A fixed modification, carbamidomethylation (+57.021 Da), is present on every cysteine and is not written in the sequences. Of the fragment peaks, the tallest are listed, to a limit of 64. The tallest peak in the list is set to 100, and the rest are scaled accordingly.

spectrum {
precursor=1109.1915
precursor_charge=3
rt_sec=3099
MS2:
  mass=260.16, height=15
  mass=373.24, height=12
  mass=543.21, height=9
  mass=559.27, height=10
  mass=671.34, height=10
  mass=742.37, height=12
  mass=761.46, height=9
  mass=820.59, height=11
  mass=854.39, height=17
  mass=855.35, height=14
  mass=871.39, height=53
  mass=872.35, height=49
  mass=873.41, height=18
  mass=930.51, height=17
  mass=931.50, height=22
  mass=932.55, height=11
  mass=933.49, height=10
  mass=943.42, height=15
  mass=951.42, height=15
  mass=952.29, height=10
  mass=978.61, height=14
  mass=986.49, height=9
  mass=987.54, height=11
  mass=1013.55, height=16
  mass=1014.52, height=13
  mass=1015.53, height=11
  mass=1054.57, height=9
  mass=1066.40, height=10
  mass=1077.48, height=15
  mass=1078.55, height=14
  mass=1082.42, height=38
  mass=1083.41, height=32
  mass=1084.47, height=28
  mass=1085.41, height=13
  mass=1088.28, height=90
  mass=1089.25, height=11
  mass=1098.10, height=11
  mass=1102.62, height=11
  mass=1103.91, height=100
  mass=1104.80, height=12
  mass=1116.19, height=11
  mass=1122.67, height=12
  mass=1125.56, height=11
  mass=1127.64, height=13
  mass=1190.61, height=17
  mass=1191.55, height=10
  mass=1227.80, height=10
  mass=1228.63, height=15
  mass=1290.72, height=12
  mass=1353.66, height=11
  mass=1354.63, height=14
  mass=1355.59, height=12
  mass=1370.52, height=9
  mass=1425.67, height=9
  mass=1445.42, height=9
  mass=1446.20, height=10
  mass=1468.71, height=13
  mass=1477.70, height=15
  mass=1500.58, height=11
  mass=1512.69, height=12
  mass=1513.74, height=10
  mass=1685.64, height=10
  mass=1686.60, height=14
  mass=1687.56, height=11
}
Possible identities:
1. QREEQAEPDGTEEADKSAYLM(ox)GLNSADLLK at M+1 (prob. 65%)
2. QREEQAEPDGTEEADKSAYLM(ox)GLN(deam)SADLLK (prob. 25%)
From protein: Myosin-7 (MYH7, P12883)
Residues: 368-397
Observed mass: 3324.553 Da (M+1 peak)
Identified fragments for the leading candidate: 871.39 -> b7, 930.51 -> y9, 1190.61 -> y11, 854.39 -> b7-NH3, 1077.48 -> y10, 260.16 -> y2, 373.24 -> y3, 742.37 -> b6 or y7-H2O, 1353.66 -> y12, 820.59 -> y15++, 559.27 -> y5, 671.34 -> b5, 1191.55 -> y11 isotope, 1227.80 -> y23++, 1685.64 -> b15, 1066.40 -> b9-NH3 or y29+++, 986.49 -> b18++, 1370.52 -> b12, 543.21 -> b4

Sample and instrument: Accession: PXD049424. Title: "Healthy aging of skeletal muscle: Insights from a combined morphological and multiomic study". This one is from Homo sapiens. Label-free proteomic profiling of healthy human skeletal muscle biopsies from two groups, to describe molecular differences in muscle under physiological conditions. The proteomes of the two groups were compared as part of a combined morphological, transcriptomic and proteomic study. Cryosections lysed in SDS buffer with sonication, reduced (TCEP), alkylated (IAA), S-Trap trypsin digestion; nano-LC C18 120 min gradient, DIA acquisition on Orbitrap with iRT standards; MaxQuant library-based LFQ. Experimental condition: material: skeletal muscle biopsy; clinical group: healthy (no neuromuscular disorder); extract: whole tissue protein lysate, tryptic digest. Enzyme used for proteolysis: trypsin. Fragmentation was carried out by HCD, with Orbitrap Fusion Lumos as the instrument. Fragment m/z values are accurate only to about 0.5.